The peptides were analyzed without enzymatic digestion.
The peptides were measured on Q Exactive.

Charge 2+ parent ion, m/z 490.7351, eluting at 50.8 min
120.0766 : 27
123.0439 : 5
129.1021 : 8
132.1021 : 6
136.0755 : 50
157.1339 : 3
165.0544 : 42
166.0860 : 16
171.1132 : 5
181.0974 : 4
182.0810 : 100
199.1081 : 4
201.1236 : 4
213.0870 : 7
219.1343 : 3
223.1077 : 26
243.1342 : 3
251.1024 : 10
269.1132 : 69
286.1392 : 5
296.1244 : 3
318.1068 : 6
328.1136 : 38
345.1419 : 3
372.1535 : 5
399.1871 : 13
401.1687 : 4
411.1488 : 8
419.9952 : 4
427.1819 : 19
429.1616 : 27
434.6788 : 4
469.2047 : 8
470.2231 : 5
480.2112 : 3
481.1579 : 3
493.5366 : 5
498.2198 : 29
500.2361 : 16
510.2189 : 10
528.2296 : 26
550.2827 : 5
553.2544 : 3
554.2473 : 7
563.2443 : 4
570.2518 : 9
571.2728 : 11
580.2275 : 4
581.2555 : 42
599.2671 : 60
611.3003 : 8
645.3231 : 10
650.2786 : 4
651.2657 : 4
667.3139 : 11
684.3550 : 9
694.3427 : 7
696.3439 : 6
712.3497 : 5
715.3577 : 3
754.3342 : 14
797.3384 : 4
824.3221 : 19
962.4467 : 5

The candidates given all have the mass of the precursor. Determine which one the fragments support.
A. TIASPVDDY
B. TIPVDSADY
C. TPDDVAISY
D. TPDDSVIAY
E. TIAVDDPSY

Option C, TPDDVAISY.

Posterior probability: 99%
Peak labels: 182.0810 is y1 | 269.1132 is y2 | 199.1081 is b2 | 429.1616 is b4 | 528.2296 is b5 | 599.2671 is b6 | 712.3497 is b7 | 251.1024 is y2-H2O | 181.0974 is b2-H2O | 296.1244 is b3-H2O | 411.1488 is b4-H2O | 510.2189 is b5-H2O | 581.2555 is b6-H2O | 694.3427 is b7-H2O | 171.1132 is a2 | 286.1392 is a3 | 401.1687 is a4 | 500.2361 is a5 | 571.2728 is a6 | 684.3550 is a7 | 201.1236 is int. IS | 213.0870 is int. PD | 328.1136 is int. PDD | 427.1819 is int. PDDV | 498.2198 is int. PDDVA | 611.3003 is int. PDDVAI | 136.0755 is immonium Y